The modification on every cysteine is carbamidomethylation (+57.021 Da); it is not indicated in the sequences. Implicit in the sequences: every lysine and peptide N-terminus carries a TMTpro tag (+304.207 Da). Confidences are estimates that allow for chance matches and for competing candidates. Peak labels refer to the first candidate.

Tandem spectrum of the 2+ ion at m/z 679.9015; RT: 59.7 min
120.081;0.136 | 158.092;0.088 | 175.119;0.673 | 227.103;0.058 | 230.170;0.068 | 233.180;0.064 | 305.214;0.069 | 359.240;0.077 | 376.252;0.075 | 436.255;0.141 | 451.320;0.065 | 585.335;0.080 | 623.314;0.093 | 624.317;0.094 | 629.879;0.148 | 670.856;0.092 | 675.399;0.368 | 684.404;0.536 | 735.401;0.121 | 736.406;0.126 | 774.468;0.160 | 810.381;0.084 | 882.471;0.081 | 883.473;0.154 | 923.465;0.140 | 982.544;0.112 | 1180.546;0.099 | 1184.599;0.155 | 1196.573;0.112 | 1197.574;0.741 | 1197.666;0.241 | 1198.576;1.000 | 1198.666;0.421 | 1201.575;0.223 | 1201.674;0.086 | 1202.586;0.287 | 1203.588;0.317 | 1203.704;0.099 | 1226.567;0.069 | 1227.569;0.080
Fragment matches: 175.119 (y1), 684.404 (y6), 675.399 (b4), 774.468 (b5), 982.544 (b7-H2O), 158.092 (y1-NH3), 585.335 (y5), 359.240 (y3), 376.252 (b1), 305.214 (tag ion)
Peptide call: ALADVPELAR (prob. 0.99)
Mods: only the fixed ones; Formula: C54[13C]7H104N14[15N]2O18; Intensity explained: 29%; Peptide ends: one end was not made by the enzyme; Residues whose order the peaks leave open: L2-D4, P6-E7, L8-A9

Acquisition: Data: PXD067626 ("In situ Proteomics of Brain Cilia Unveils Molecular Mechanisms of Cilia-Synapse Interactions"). The biological material was derived from Mus musculus. Sample details: extract: streptavidin-enriched biotinylated proteins; fraction: fraction 5. Proteins were digested with trypsin. The technique used to fragment the peptides was HCD.